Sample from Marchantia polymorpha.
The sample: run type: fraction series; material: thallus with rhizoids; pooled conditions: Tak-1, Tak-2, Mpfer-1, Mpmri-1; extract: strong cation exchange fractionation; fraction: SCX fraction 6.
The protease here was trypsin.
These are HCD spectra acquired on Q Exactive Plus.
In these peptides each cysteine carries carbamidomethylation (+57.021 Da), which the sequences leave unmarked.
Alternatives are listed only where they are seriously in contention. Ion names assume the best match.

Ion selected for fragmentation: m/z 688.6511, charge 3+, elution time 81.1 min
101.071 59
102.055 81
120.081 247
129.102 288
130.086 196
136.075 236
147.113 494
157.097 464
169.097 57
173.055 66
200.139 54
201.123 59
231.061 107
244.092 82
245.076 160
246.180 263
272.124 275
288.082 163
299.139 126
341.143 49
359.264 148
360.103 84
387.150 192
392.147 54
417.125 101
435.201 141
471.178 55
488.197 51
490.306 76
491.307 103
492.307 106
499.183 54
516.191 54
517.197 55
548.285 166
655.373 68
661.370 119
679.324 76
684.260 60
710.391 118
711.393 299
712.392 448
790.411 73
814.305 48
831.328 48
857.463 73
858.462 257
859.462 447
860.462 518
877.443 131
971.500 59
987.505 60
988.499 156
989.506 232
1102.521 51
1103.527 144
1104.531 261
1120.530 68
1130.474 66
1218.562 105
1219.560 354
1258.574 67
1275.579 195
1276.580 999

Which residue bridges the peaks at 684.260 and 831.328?
They sit 147.068 apart, and that matches phenylalanine (F) (residue mass 147.068).

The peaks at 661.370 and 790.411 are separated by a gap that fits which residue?
Measured gap 129.041 versus residue mass 129.043: a match to glutamate (E).

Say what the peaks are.
147.113  y1 +K
435.201  y3 +CQ
548.285  y4 +L
661.370  y5 +I
790.411  y6 +E
877.443  y7 +S
1120.530  y9 +DQ
684.260  b6
831.328  b7 +F
129.102  y1-H2O
130.086  y1-NH3
1102.521  y9-H2O
814.305  b7-NH3
299.139  a2
101.071  Imm-Q
102.055  Imm-E
120.081  Imm-F
136.075  Imm-Y

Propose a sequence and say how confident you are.
YYGGNEFIDQSEILCQK
Confidence in the match: secure, 99%
Not ruled out: none

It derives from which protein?
Serine hydroxymethyltransferase (AXG93_3384s1890, A0A176WFM8), residues 136 to 152.

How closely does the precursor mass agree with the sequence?
Error in ppm: +0.4 (calculated m/z 688.6508).

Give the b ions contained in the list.
b6 and b7.